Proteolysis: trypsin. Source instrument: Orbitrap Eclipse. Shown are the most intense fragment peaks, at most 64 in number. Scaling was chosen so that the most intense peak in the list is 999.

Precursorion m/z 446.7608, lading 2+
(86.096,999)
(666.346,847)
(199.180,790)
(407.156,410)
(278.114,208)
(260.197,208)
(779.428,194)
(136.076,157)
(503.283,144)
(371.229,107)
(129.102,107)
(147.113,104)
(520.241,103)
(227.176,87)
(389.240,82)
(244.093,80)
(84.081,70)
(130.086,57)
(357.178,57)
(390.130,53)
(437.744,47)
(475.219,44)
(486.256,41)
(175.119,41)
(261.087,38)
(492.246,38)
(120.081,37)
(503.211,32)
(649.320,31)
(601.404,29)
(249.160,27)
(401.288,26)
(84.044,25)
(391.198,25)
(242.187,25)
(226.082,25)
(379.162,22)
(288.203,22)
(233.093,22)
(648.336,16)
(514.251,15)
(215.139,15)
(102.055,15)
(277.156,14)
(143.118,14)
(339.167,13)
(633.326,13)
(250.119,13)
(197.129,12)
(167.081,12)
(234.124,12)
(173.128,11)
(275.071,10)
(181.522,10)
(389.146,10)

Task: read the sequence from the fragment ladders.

Precursor neutral mass is 891.507 Da (m/z 446.7608, charge state 2+).

y fragments, read from the C-terminus, starting with one water and one proton (19.018):
y1 147.113: +128.095 = K
y2 260.197: +113.084 = L/I
y3 389.240: +129.043 = E
y4 503.283: +114.043 = N
y5 666.346: +163.063 = Y
y6 779.428: +113.082 = L/I
Between the last y ion and the whole peptide (MH+): 113.09 = L/I

Beginning at a proton (1.007), read the b ions from the N-terminus:
b2 227.176: +226.169 = a mass that would fit L/I + L/I
b ion 633.326: +406.150 = unidentified residues
Delta mass, final b ion to full peptide (MH+ minus water): 241.18 = a gap (could be K + L/I, in either order)

So the match is LIYNELK, and its mass works out to 891.507 Da. The masses do not tell L from I, so that choice is not read from the ladders.

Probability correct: 0.99
Ions assigned: 147.113 is y1 | 260.197 is y2 | 389.240 is y3 | 503.283 is y4 | 666.346 is y5 | 779.428 is y6 | 227.176 is b2 | 633.326 is b5 | 129.102 is y1-H2O | 130.086 is y1-NH3 | 242.187 is y2-H2O | 371.229 is y3-H2O | 486.256 is y4-NH3 | 648.336 is y5-H2O | 649.320 is y5-NH3 | 199.180 is a2 | 226.082 is int. NE-H2O | 244.093 is int. NE | 249.160 is int. IY-CO | 250.119 is int. YN-CO | 277.156 is int. IY | 278.114 is int. YN | 339.167 is int. NEL-H2O | 357.178 is int. NEL | 389.146 is int. YNE-H2O | 391.198 is int. IYN | 407.156 is int. YNE | 520.241 is int. IYNE | 84.044 is Imm-E-H2O | 84.081 is Imm-K-NH3 | 86.096 is Imm-L/I | 102.055 is Imm-E | 136.076 is Imm-Y